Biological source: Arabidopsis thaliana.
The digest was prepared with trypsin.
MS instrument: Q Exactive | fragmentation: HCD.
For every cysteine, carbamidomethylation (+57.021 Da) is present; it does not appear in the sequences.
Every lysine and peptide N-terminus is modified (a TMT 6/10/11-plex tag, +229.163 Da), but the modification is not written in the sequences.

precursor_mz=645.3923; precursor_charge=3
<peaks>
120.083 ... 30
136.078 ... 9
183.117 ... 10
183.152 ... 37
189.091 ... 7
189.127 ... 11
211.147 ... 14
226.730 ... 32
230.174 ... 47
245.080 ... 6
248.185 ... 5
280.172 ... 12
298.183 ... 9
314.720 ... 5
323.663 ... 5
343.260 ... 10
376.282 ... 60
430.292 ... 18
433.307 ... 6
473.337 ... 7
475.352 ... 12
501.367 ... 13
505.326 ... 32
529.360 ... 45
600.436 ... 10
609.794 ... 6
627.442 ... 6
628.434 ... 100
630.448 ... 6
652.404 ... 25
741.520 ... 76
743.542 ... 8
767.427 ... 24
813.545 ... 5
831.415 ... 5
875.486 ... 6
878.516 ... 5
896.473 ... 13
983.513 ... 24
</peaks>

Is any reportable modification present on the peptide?
Modifications to report: none.

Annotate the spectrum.
376.282 y1 +K
505.326 y2 +E
652.404 y3 +F
767.427 y4 +D
896.473 y5 +E
983.513 y6 +S
343.260 b1 +L
430.292 b2 +S
529.360 b3 +V
628.434 b4 +V
741.520 b5 +L
501.367 a3
600.436 a4
183.152 int(LP-CO)
211.147 int(LP)
245.080 int(ED)
280.172 int(PIS-H2O)
298.183 int(PIS)
120.083 imm(F)
230.174 tag ion

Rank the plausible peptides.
{"LSVVLPISEDFEK": "99%"}